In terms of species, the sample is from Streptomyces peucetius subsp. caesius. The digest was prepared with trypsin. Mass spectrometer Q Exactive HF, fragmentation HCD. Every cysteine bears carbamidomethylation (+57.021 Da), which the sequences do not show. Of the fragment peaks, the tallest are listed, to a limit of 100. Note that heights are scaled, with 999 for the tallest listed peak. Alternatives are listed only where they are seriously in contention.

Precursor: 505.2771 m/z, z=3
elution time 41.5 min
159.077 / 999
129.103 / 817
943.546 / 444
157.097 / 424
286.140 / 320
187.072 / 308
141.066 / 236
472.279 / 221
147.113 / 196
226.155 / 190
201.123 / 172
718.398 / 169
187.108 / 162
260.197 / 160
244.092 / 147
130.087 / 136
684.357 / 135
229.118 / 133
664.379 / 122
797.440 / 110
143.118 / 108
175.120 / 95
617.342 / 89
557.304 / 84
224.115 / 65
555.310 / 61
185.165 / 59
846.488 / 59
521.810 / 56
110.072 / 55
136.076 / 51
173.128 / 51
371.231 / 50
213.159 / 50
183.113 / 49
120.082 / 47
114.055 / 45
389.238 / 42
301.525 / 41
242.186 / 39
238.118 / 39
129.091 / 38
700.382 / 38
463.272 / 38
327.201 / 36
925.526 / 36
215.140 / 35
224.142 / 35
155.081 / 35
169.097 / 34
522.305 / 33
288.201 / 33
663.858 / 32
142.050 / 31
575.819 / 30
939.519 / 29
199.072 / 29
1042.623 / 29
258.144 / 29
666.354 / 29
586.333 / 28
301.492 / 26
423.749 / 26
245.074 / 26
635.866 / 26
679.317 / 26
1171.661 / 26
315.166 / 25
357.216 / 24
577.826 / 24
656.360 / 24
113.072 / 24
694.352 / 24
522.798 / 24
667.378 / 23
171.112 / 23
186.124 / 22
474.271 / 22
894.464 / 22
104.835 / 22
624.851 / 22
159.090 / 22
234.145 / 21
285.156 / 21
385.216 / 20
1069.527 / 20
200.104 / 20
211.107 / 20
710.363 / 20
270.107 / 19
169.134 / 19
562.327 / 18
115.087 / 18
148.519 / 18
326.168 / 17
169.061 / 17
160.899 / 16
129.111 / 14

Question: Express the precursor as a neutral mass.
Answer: 1512.809 Da, which is the difference m/z − 1.00728 multiplied by 3.

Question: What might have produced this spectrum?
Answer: DAGVEVPKTIDELK, confident, 99%

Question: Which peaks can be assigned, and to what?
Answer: y1-H2O = 129.103, y1-NH3 = 130.087, y1 = 147.113, int. GV = 157.097, a2 = 159.077, b2-H2O = 169.061, b2 = 187.072, int. VE-CO = 201.123, int. VE-H2O = 211.107, int. TI = 215.140, int. PK = 226.155, int. VE = 229.118, y2-H2O = 242.186, b3 = 244.092, int. DE = 245.074, y2 = 260.197, int. GVE = 286.140, int. EVP = 326.168, int. PKT = 327.201, y3-H2O = 371.231, y3 = 389.238, y7 2+ = 423.749, y8-H2O 2+ = 463.272, y8 2+ = 472.279, y9 2+ = 521.810, int. PKTID = 555.310, y10-NH3 2+ = 577.826, y10 2+ = 586.333, y5 = 617.342, y11 2+ = 635.866, y12 2+ = 664.379, b13 2+ = 684.357, y6-H2O = 700.382, y6 = 718.398, y7 = 846.488, y8-H2O = 925.526, y8 = 943.546, y9 = 1042.623, y10 = 1171.661